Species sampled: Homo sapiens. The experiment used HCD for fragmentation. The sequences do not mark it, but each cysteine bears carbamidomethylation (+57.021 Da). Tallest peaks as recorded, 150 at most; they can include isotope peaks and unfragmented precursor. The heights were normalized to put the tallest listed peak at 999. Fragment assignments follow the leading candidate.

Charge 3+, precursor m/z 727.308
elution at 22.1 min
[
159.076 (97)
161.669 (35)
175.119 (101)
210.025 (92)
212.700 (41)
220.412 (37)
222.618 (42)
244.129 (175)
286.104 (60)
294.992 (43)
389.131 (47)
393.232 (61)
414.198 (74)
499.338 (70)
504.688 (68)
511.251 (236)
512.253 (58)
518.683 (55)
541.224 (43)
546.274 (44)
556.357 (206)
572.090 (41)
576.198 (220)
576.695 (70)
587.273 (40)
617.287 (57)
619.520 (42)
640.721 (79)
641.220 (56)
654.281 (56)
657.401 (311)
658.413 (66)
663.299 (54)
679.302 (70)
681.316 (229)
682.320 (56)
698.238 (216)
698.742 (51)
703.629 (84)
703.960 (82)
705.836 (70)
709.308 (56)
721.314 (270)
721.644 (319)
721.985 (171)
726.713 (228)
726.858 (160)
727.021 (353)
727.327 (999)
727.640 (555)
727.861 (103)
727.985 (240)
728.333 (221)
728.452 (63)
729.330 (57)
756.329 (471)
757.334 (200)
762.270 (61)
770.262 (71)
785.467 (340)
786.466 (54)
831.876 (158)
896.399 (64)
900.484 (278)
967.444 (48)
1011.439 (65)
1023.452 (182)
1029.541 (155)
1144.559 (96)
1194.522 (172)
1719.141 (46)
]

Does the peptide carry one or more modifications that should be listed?
Yes, namely deamidation on N12.

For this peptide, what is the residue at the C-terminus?
That is arginine (R).

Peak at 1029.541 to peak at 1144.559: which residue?
Gap of 115.018 observed, consistent with residue mass 115.027 for aspartate (D).

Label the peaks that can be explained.
m/z 175.119: y1
m/z 499.338: y4
m/z 556.357: y5
m/z 657.401: y6
m/z 785.467: y8
m/z 393.232: y8++
m/z 900.484: y9
m/z 1029.541: y10
m/z 1144.559: y11
m/z 705.836: y13++
m/z 831.876: y15++
m/z 896.399: y16++
m/z 1011.439: y18++
m/z 703.629: y19+++
m/z 159.076: b2
m/z 389.131: b4
m/z 770.262: b7
m/z 518.683: b9++
m/z 576.198: b10++
m/z 640.721: b11++
m/z 698.238: b12++
m/z 762.270: b14++
m/z 721.314: precursor-H2O+++
m/z 576.695: b10++ isotope
m/z 641.220: b11++ isotope
m/z 698.742: b12++ isotope
m/z 703.960: y19+++ isotope
m/z 721.644: precursor-H2O+++ isotope
m/z 721.985: precursor-H2O+++ 2nd isotope
m/z 786.466: y8 isotope

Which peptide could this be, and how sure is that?
ASDDEHDEHDEN[Deamidated]GATGPVKR - 0.99